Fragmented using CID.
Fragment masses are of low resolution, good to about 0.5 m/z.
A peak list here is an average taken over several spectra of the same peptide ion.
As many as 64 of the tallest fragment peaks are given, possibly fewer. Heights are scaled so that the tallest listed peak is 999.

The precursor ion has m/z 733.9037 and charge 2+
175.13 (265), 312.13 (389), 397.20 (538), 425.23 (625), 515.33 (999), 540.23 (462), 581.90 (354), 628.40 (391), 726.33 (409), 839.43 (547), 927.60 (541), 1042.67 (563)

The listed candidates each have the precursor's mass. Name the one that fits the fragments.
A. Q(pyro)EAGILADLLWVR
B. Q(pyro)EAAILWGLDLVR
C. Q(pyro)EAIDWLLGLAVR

C.

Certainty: 0.99
Peak labels: 175.13 y1; 312.13 b3; 397.20 a4; 425.23 b4; 515.33 y5; 540.23 b5; 628.40 y6; 726.33 b6; 839.43 b7; 927.60 y8; 1042.67 y9